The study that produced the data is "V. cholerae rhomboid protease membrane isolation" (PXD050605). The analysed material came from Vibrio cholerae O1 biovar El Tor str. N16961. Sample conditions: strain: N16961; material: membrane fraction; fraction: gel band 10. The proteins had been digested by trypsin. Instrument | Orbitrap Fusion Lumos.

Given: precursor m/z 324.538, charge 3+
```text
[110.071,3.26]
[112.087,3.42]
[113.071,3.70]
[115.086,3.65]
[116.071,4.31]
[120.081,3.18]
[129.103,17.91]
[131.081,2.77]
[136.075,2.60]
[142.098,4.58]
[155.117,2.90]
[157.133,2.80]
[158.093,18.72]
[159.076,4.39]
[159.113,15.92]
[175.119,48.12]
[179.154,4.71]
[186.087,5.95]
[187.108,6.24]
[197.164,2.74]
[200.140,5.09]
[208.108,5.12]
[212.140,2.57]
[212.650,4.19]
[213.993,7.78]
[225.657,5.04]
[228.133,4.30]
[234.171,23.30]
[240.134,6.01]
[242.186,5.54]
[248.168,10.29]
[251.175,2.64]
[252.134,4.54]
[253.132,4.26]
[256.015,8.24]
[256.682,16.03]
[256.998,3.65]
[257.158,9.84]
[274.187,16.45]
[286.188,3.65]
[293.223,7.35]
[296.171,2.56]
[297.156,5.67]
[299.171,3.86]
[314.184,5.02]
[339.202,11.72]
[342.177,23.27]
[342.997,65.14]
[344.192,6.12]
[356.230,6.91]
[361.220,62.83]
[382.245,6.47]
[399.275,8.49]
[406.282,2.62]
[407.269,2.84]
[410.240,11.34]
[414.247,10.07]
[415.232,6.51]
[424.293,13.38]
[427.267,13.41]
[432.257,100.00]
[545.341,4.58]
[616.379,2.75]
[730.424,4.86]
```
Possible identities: {"LKNALASVR": "98%"}
Modified residues: none
Explained intensity: 57%
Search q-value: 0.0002
Precursor neutral mass: 970.592 Da
Peaks accounted for:
```text
[110.071,3.26] (n/a)
[112.087,3.42] (immonium R-NH3)
[113.071,3.70] (n/a)
[115.086,3.65] (n/a)
[116.071,4.31] (n/a)
[120.081,3.18] (n/a)
[129.103,17.91] (n/a)
[131.081,2.77] (int(AS-CO))
[136.075,2.60] (n/a)
[142.098,4.58] (n/a)
[155.117,2.90] (n/a)
[157.133,2.80] (n/a)
[158.093,18.72] (y1-NH3)
[159.076,4.39] (int(AS))
[159.113,15.92] (int(SV-CO))
[175.119,48.12] (y1)
[179.154,4.71] (n/a)
[186.087,5.95] (int(NA))
[187.108,6.24] (int(SV))
[197.164,2.74] (n/a)
[200.140,5.09] (n/a)
[208.108,5.12] (n/a)
[212.140,2.57] (n/a)
[212.650,4.19] (n/a)
[213.993,7.78] (n/a)
[225.657,5.04] (n/a)
[228.133,4.30] (n/a)
[234.171,23.30] (n/a)
[240.134,6.01] (n/a)
[242.186,5.54] (b2)
[248.168,10.29] (n/a)
[251.175,2.64] (n/a)
[252.134,4.54] (n/a)
[253.132,4.26] (n/a)
[256.015,8.24] (n/a)
[256.682,16.03] (n/a)
[256.998,3.65] (n/a)
[257.158,9.84] (y2-NH3)
[274.187,16.45] (y2)
[286.188,3.65] (n/a)
[293.223,7.35] (n/a)
[296.171,2.56] (n/a)
[297.156,5.67] (n/a)
[299.171,3.86] (int(NAL))
[314.184,5.02] (int(KNA))
[339.202,11.72] (b3-NH3)
[342.177,23.27] (n/a)
[342.997,65.14] (n/a)
[344.192,6.12] (y3-NH3)
[356.230,6.91] (b3)
[361.220,62.83] (y3)
[382.245,6.47] (n/a)
[399.275,8.49] (a4)
[406.282,2.62] (n/a)
[407.269,2.84] (n/a)
[410.240,11.34] (b4-NH3)
[414.247,10.07] (y4-H2O)
[415.232,6.51] (y4-NH3)
[424.293,13.38] (n/a)
[427.267,13.41] (b4)
[432.257,100.00] (y4)
[545.341,4.58] (y5)
[616.379,2.75] (y6)
[730.424,4.86] (y7)
```